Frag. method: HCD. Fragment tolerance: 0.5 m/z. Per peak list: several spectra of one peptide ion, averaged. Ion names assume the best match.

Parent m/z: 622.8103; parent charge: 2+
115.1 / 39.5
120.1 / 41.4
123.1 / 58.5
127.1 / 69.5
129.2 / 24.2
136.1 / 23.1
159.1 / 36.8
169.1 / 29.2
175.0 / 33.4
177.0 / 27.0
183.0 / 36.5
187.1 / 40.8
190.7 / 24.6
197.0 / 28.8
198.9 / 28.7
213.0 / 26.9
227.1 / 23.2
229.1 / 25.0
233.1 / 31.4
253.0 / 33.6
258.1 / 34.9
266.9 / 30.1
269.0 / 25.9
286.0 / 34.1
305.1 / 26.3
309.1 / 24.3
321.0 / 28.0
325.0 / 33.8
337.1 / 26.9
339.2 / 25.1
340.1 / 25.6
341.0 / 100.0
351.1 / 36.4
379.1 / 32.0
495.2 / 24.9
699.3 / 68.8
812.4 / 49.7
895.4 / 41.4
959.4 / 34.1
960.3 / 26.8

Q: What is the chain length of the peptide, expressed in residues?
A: A total of 11 residues.

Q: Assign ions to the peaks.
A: 120.1 is imm F; 159.1 is imm W; 258.1 is a2; 286.0 is b2; 351.1 is y3; 495.2 is y5; 699.3 is y7; 812.4 is y8; 959.4 is y9; 960.3 is y9+i

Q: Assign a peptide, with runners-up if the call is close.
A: VWM(+15.99)IGFGSGFK - 0.99

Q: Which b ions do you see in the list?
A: b2.